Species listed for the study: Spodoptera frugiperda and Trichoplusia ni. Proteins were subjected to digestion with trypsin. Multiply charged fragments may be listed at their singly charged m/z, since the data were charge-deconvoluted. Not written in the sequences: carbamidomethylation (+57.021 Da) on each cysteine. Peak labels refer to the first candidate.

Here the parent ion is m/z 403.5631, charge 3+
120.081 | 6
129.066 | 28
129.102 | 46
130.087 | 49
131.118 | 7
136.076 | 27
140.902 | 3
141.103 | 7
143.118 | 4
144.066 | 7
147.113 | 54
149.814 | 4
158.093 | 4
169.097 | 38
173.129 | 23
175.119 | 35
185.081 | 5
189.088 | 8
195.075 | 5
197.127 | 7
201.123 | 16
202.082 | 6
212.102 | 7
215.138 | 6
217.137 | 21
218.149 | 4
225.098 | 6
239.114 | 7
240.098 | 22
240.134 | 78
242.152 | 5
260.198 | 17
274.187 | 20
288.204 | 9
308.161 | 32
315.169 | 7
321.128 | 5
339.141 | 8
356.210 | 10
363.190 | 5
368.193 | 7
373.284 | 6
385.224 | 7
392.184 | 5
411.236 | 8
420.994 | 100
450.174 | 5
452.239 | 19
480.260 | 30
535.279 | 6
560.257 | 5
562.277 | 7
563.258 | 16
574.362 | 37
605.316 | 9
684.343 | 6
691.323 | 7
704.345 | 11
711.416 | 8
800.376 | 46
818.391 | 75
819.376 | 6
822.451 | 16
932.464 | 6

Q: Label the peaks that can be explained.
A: y1 at 147.113; y2 at 260.198; y3 at 373.284; y5 at 574.362; y6 at 711.416; y6++ at 356.210; y1-H2O at 129.102; y1-NH3 at 130.087; y7-NH3 at 822.451; y7-H2O++ at 411.236; b2-H2O at 239.114; b2-NH3 at 240.098; b4-H2O at 480.260; b6-H2O at 704.345; b7-H2O at 818.391; b7-NH3 at 819.376; b8-NH3 at 932.464; int. SNI at 315.169; int. HSN at 339.141

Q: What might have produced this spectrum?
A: QQLQHSNIIK
How sure: high, 99%